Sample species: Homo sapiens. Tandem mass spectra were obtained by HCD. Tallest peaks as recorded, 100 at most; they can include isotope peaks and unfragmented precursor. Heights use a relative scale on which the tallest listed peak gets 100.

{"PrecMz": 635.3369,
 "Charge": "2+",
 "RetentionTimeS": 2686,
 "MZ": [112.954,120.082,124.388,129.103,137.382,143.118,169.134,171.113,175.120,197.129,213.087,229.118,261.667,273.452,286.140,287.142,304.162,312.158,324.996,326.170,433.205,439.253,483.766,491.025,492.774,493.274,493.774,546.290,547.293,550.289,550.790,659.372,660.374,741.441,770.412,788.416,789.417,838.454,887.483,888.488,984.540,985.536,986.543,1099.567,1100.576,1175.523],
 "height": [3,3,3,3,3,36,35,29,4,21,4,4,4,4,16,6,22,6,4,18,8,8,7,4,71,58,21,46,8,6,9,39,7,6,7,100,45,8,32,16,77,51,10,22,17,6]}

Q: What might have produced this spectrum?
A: {"GLDPVEILQ(deam)ER": "almost certain"}

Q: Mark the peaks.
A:
- 175.120: y1
- 304.162: y2
- 433.205: y3
- 546.290: y4
- 659.372: y5
- 788.416: y6
- 887.483: y7
- 984.540: y8
- 492.774: y8++
- 1099.567: y9
- 550.289: y9++
- 171.113: b2
- 286.140: b3
- 770.412: y6-H2O
- 483.766: y8-H2O++
- 143.118: a2
- 169.134: internal-PV-CO
- 197.129: internal-PV
- 213.087: internal-DP
- 229.118: internal-LD
- 312.158: internal-DPV
- 326.170: internal-LDP
- 439.253: internal-PVEI
- 287.142: b3 M+1
- 493.274: y8++ M+1
- 493.774: y8++ M+2
- 547.293: y4 M+1
- 660.374: y5 M+1
- 789.417: y6 M+1
- 888.488: y7 M+1
- 985.536: y8 M+1
- 986.543: y8 M+2
- 1100.576: y9 M+1

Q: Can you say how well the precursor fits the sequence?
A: Taking 635.3379 as the calculated m/z, the error equals -1.6 ppm.

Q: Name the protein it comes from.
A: SWI/SNF-related matrix-associated actin-dependent regulator of chromatin subfamily A member 2 (SMARCA2, P51531), residues 336 to 346 (not unique: other genes encoding it, 1).